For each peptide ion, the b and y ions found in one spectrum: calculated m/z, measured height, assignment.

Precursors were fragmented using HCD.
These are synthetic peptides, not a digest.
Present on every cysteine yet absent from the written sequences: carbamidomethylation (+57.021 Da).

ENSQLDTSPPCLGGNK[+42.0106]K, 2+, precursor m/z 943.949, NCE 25
x = 147.113 | intensity = 0.010 | assignment = y1
x = 431.261 | intensity = 0.010 | assignment = y3
x = 459.183 | intensity = 0.050 | assignment = b4
x = 488.283 | intensity = 0.040 | assignment = y4
x = 506.766 | intensity = 0.030 | assignment = y9^2
x = 545.304 | intensity = 0.110 | assignment = y5
x = 572.267 | intensity = 0.070 | assignment = b5
x = 658.388 | intensity = 0.030 | assignment = y6
x = 687.294 | intensity = 0.040 | assignment = b6
x = 778.891 | intensity = 0.030 | assignment = y14^2
x = 788.342 | intensity = 0.060 | assignment = b7
x = 818.419 | intensity = 0.010 | assignment = y7
x = 822.406 | intensity = 0.040 | assignment = y15^2
x = 875.374 | intensity = 0.130 | assignment = b8
x = 915.472 | intensity = 0.070 | assignment = y8
x = 1012.524 | intensity = 1.000 | assignment = y9
x = 1099.556 | intensity = 0.240 | assignment = y10
x = 1200.604 | intensity = 0.140 | assignment = y11
x = 1315.631 | intensity = 0.240 | assignment = y12
x = 1342.594 | intensity = 0.030 | assignment = b12
x = 1428.715 | intensity = 0.100 | assignment = y13

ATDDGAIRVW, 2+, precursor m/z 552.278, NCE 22
x = 173.092 | intensity = 0.720 | assignment = b2
x = 205.097 | intensity = 0.450 | assignment = y1
x = 288.119 | intensity = 0.140 | assignment = b3
x = 304.166 | intensity = 0.280 | assignment = y2
x = 400.698 | intensity = 0.120 | assignment = b8^2
x = 403.146 | intensity = 0.340 | assignment = b4
x = 450.233 | intensity = 0.120 | assignment = b9^2
x = 460.167 | intensity = 0.100 | assignment = b5
x = 460.267 | intensity = 0.700 | assignment = y3
x = 466.235 | intensity = 0.130 | assignment = y8^2
x = 516.759 | intensity = 0.290 | assignment = y9^2
x = 531.205 | intensity = 0.290 | assignment = b6
x = 573.351 | intensity = 0.770 | assignment = y4
x = 644.289 | intensity = 0.150 | assignment = b7
x = 644.388 | intensity = 0.220 | assignment = y5
x = 701.409 | intensity = 0.590 | assignment = y6
x = 800.390 | intensity = 0.260 | assignment = b8
x = 816.436 | intensity = 0.410 | assignment = y7
x = 899.458 | intensity = 0.390 | assignment = b9
x = 931.463 | intensity = 1.000 | assignment = y8
x = 1032.511 | intensity = 0.030 | assignment = y9

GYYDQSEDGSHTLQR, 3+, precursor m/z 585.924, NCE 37
x = 175.119 | intensity = 0.530 | assignment = y1
x = 221.092 | intensity = 0.320 | assignment = b2
x = 303.178 | intensity = 0.310 | assignment = y2
x = 327.688 | intensity = 0.220 | assignment = y5^2
x = 371.204 | intensity = 0.110 | assignment = y6^2
x = 399.714 | intensity = 0.240 | assignment = y7^2
x = 416.262 | intensity = 0.450 | assignment = y3
x = 457.228 | intensity = 0.270 | assignment = y8^2
x = 517.309 | intensity = 0.910 | assignment = y4
x = 521.749 | intensity = 0.150 | assignment = y9^2
x = 565.265 | intensity = 0.550 | assignment = y10^2
x = 654.368 | intensity = 0.590 | assignment = y5
x = 686.808 | intensity = 0.190 | assignment = y12^2
x = 741.400 | intensity = 0.250 | assignment = y6
x = 768.340 | intensity = 0.140 | assignment = y13^2
x = 798.422 | intensity = 1.000 | assignment = y7
x = 913.449 | intensity = 0.860 | assignment = y8
x = 1042.491 | intensity = 0.480 | assignment = y9
x = 1129.523 | intensity = 0.680 | assignment = y10

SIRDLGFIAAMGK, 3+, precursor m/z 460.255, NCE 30
x = 147.113 | intensity = 0.090 | assignment = y1
x = 201.123 | intensity = 0.060 | assignment = b2
x = 204.134 | intensity = 0.340 | assignment = y2
x = 236.629 | intensity = 0.010 | assignment = b4^2
x = 239.128 | intensity = 0.020 | assignment = y5^2
x = 295.670 | intensity = 0.040 | assignment = y6^2
x = 321.682 | intensity = 0.020 | assignment = b6^2
x = 335.175 | intensity = 0.310 | assignment = y3
x = 357.224 | intensity = 0.030 | assignment = b3
x = 395.216 | intensity = 0.020 | assignment = b7^2
x = 406.212 | intensity = 0.340 | assignment = y4
x = 472.251 | intensity = 0.090 | assignment = b4
x = 477.249 | intensity = 0.950 | assignment = y5
x = 585.336 | intensity = 0.050 | assignment = b5
x = 589.821 | intensity = 0.030 | assignment = y11^2
x = 590.333 | intensity = 0.290 | assignment = y6
x = 642.357 | intensity = 0.550 | assignment = b6
x = 737.401 | intensity = 0.040 | assignment = y7
x = 789.425 | intensity = 1.000 | assignment = b7
x = 794.423 | intensity = 0.030 | assignment = y8
x = 902.509 | intensity = 0.060 | assignment = b8

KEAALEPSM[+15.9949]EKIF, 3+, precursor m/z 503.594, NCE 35
x = 166.086 | intensity = 1.000 | assignment = y1
x = 258.145 | intensity = 0.320 | assignment = b2
x = 279.170 | intensity = 0.120 | assignment = y2
x = 321.676 | intensity = 0.020 | assignment = b6^2
x = 329.182 | intensity = 0.150 | assignment = b3
x = 342.175 | intensity = 0.030 | assignment = y5^2
x = 385.691 | intensity = 0.010 | assignment = y6^2
x = 400.219 | intensity = 0.560 | assignment = b4
x = 407.265 | intensity = 0.100 | assignment = y3
x = 434.218 | intensity = 0.760 | assignment = y7^2
x = 513.303 | intensity = 0.850 | assignment = b5
x = 536.308 | intensity = 0.080 | assignment = y4
x = 642.346 | intensity = 0.490 | assignment = b6
x = 672.347 | intensity = 0.020 | assignment = b12^2
x = 683.343 | intensity = 0.110 | assignment = y5
x = 770.375 | intensity = 0.140 | assignment = y6
x = 867.428 | intensity = 0.130 | assignment = y7
x = 1102.509 | intensity = 0.020 | assignment = b10

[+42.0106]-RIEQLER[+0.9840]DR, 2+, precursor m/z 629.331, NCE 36
x = 175.119 | intensity = 1.000 | assignment = y1
x = 199.119 | intensity = 0.270 | assignment = b1
x = 290.146 | intensity = 0.220 | assignment = y2
x = 441.246 | intensity = 0.240 | assignment = b3
x = 447.231 | intensity = 0.050 | assignment = y3
x = 569.304 | intensity = 0.170 | assignment = b4
x = 576.274 | intensity = 0.050 | assignment = y4
x = 682.388 | intensity = 0.160 | assignment = b5
x = 689.358 | intensity = 0.090 | assignment = y5
x = 811.431 | intensity = 0.390 | assignment = b6
x = 817.416 | intensity = 0.110 | assignment = y6
x = 946.459 | intensity = 0.090 | assignment = y7
x = 1059.543 | intensity = 0.040 | assignment = y8
x = 1083.543 | intensity = 0.100 | assignment = b8

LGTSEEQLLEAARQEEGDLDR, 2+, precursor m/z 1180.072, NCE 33
x = 175.119 | intensity = 0.875 | assignment = y1
x = 403.230 | intensity = 1.000 | assignment = y3
x = 575.278 | intensity = 0.250 | assignment = y5
x = 704.321 | intensity = 0.250 | assignment = y6
x = 871.937 | intensity = 0.125 | assignment = y15^2
x = 936.458 | intensity = 0.125 | assignment = y16^2
x = 1171.584 | intensity = 0.875 | assignment = b11

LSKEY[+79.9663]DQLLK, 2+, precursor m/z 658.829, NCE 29
x = 147.113 | intensity = 0.240 | assignment = y1
x = 201.123 | intensity = 0.050 | assignment = b2
x = 260.197 | intensity = 0.210 | assignment = y2
x = 329.218 | intensity = 0.040 | assignment = b3
x = 373.281 | intensity = 0.050 | assignment = y3
x = 458.261 | intensity = 0.080 | assignment = b4
x = 472.692 | intensity = 0.050 | assignment = b7^2
x = 501.340 | intensity = 0.160 | assignment = y4
x = 529.234 | intensity = 0.070 | assignment = b8^2
x = 558.770 | intensity = 1.000 | assignment = y8^2
x = 602.286 | intensity = 0.930 | assignment = y9^2
x = 616.366 | intensity = 0.040 | assignment = y5
x = 701.291 | intensity = 0.030 | assignment = b5
x = 816.318 | intensity = 0.160 | assignment = b6
x = 859.396 | intensity = 0.190 | assignment = y6
x = 944.376 | intensity = 0.120 | assignment = b7
x = 988.439 | intensity = 0.410 | assignment = y7
x = 1057.460 | intensity = 0.240 | assignment = b8
x = 1116.534 | intensity = 0.110 | assignment = y8
x = 1170.544 | intensity = 0.140 | assignment = b9
x = 1203.566 | intensity = 0.050 | assignment = y9

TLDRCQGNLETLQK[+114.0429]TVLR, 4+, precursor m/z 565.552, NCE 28
x = 175.119 | intensity = 0.210 | assignment = y1
x = 215.139 | intensity = 0.400 | assignment = b2
x = 288.203 | intensity = 0.160 | assignment = y2
x = 330.166 | intensity = 0.020 | assignment = b3
x = 365.732 | intensity = 0.080 | assignment = y5^2
x = 387.271 | intensity = 0.170 | assignment = y3
x = 387.682 | intensity = 0.050 | assignment = b6^2
x = 416.193 | intensity = 0.030 | assignment = b7^2
x = 429.761 | intensity = 0.110 | assignment = y6^2
x = 473.214 | intensity = 0.120 | assignment = b8^2
x = 486.303 | intensity = 0.130 | assignment = y7^2
x = 488.319 | intensity = 0.510 | assignment = y4
x = 529.756 | intensity = 0.090 | assignment = b9^2
x = 536.827 | intensity = 0.180 | assignment = y8^2
x = 594.277 | intensity = 0.060 | assignment = b10^2
x = 601.349 | intensity = 0.140 | assignment = y9^2
x = 644.014 | intensity = 0.050 | assignment = y15^3
x = 644.801 | intensity = 0.070 | assignment = b11^2
x = 646.298 | intensity = 0.050 | assignment = b5
x = 657.891 | intensity = 0.170 | assignment = y10^2
x = 658.002 | intensity = 0.030 | assignment = b16^3
x = 682.357 | intensity = 1.000 | assignment = y16^3
x = 714.912 | intensity = 0.060 | assignment = y11^2
x = 720.051 | intensity = 0.140 | assignment = y17^3
x = 730.457 | intensity = 0.410 | assignment = y5
x = 743.423 | intensity = 0.110 | assignment = y12^2
x = 765.372 | intensity = 0.050 | assignment = b13^2
x = 774.356 | intensity = 0.060 | assignment = b6
x = 831.378 | intensity = 0.070 | assignment = b7
x = 858.516 | intensity = 0.400 | assignment = y6
x = 945.421 | intensity = 0.100 | assignment = b8
x = 971.600 | intensity = 0.120 | assignment = y7
x = 1058.505 | intensity = 0.020 | assignment = b9
x = 1072.647 | intensity = 0.140 | assignment = y8
x = 1187.547 | intensity = 0.060 | assignment = b10
x = 1201.690 | intensity = 0.060 | assignment = y9

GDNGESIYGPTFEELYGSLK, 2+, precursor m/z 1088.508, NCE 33
x = 147.113 | intensity = 0.070 | assignment = y1
x = 173.056 | intensity = 0.070 | assignment = b2
x = 260.197 | intensity = 0.060 | assignment = y2
x = 287.099 | intensity = 0.070 | assignment = b3
x = 344.120 | intensity = 0.130 | assignment = b4
x = 347.229 | intensity = 0.070 | assignment = y3
x = 404.250 | intensity = 0.310 | assignment = y4
x = 473.163 | intensity = 0.100 | assignment = b5
x = 560.195 | intensity = 0.080 | assignment = b6
x = 567.314 | intensity = 0.450 | assignment = y5
x = 642.330 | intensity = 0.070 | assignment = y11^2
x = 673.279 | intensity = 0.090 | assignment = b7
x = 680.398 | intensity = 0.320 | assignment = y6
x = 809.440 | intensity = 0.220 | assignment = y7
x = 836.342 | intensity = 0.020 | assignment = b8
x = 893.364 | intensity = 0.020 | assignment = b9
x = 938.483 | intensity = 0.220 | assignment = y8
x = 1085.551 | intensity = 0.150 | assignment = y9
x = 1186.599 | intensity = 0.060 | assignment = y10
x = 1283.652 | intensity = 0.530 | assignment = y11
x = 1340.673 | intensity = 1.000 | assignment = y12
x = 1503.737 | intensity = 0.670 | assignment = y13
x = 1616.821 | intensity = 0.070 | assignment = y14
x = 1703.853 | intensity = 0.080 | assignment = y15

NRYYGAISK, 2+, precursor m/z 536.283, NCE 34
x = 147.113 | intensity = 0.300 | assignment = y1
x = 234.145 | intensity = 0.690 | assignment = y2
x = 271.151 | intensity = 0.060 | assignment = b2
x = 327.653 | intensity = 0.030 | assignment = b5^2
x = 347.229 | intensity = 0.060 | assignment = y3
x = 363.172 | intensity = 0.030 | assignment = b6^2
x = 418.266 | intensity = 0.020 | assignment = y4
x = 434.215 | intensity = 0.030 | assignment = b3
x = 463.230 | intensity = 0.030 | assignment = b8^2
x = 475.287 | intensity = 0.040 | assignment = y5
x = 597.278 | intensity = 0.030 | assignment = b4
x = 638.351 | intensity = 0.020 | assignment = y6
x = 654.299 | intensity = 0.210 | assignment = b5
x = 725.337 | intensity = 1.000 | assignment = b6
x = 801.414 | intensity = 0.040 | assignment = y7
x = 838.421 | intensity = 0.440 | assignment = b7
x = 925.453 | intensity = 0.150 | assignment = b8

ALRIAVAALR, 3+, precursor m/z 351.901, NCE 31
x = 175.119 | intensity = 0.540 | assignment = y1
x = 185.128 | intensity = 0.070 | assignment = b2
x = 215.642 | intensity = 0.020 | assignment = y4^2
x = 263.179 | intensity = 0.020 | assignment = b5^2
x = 288.203 | intensity = 0.280 | assignment = y2
x = 341.230 | intensity = 0.230 | assignment = b3
x = 359.240 | intensity = 0.540 | assignment = y3
x = 430.277 | intensity = 1.000 | assignment = y4
x = 435.288 | intensity = 0.120 | assignment = y8^2
x = 454.314 | intensity = 0.140 | assignment = b4
x = 491.830 | intensity = 0.130 | assignment = y9^2
x = 525.351 | intensity = 0.790 | assignment = b5
x = 529.346 | intensity = 0.200 | assignment = y5
x = 600.383 | intensity = 0.030 | assignment = y6
x = 624.419 | intensity = 0.190 | assignment = b6
x = 695.456 | intensity = 0.060 | assignment = b7

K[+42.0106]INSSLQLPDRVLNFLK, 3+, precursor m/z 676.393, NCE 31
x = 147.113 | intensity = 0.060 | assignment = y1
x = 260.197 | intensity = 0.050 | assignment = y2
x = 284.197 | intensity = 0.130 | assignment = b2
x = 398.240 | intensity = 0.030 | assignment = b3
x = 407.265 | intensity = 0.040 | assignment = y3
x = 445.285 | intensity = 0.020 | assignment = y7^2
x = 521.308 | intensity = 0.040 | assignment = y4
x = 551.324 | intensity = 0.030 | assignment = y9^2
x = 607.866 | intensity = 0.030 | assignment = y10^2
x = 671.896 | intensity = 0.040 | assignment = y11^2
x = 728.438 | intensity = 0.070 | assignment = y12^2
x = 771.954 | intensity = 0.110 | assignment = y13^2
x = 815.470 | intensity = 0.210 | assignment = y14^2
x = 872.491 | intensity = 1.000 | assignment = y15^2
x = 889.562 | intensity = 0.030 | assignment = y7
x = 929.033 | intensity = 0.170 | assignment = y16^2
x = 1101.641 | intensity = 0.140 | assignment = y9
x = 1214.726 | intensity = 0.050 | assignment = y10
x = 1342.784 | intensity = 0.040 | assignment = y11

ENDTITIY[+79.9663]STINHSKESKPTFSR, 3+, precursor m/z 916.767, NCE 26
x = 244.093 | intensity = 0.020 | assignment = b2
x = 359.120 | intensity = 0.030 | assignment = b3
x = 460.167 | intensity = 0.100 | assignment = b4
x = 573.251 | intensity = 0.040 | assignment = b5
x = 583.812 | intensity = 0.020 | assignment = y10^2
x = 607.320 | intensity = 0.060 | assignment = y5
x = 652.341 | intensity = 0.030 | assignment = y11^2
x = 674.299 | intensity = 0.020 | assignment = b6
x = 709.363 | intensity = 0.050 | assignment = y12^2
x = 765.905 | intensity = 0.020 | assignment = y13^2
x = 816.429 | intensity = 0.030 | assignment = y14^2
x = 822.447 | intensity = 0.030 | assignment = y7
x = 859.945 | intensity = 0.110 | assignment = y15^2
x = 899.406 | intensity = 0.030 | assignment = b15^2
x = 951.489 | intensity = 0.020 | assignment = y8
x = 963.928 | intensity = 0.010 | assignment = b16^2
x = 981.459 | intensity = 0.380 | assignment = y16^2
x = 1038.001 | intensity = 0.200 | assignment = y17^2
x = 1071.491 | intensity = 0.010 | assignment = b18^2
x = 1088.525 | intensity = 1.000 | assignment = y18^2
x = 1145.067 | intensity = 0.170 | assignment = y19^2
x = 1195.591 | intensity = 0.070 | assignment = y20^2
x = 1253.105 | intensity = 0.060 | assignment = y21^2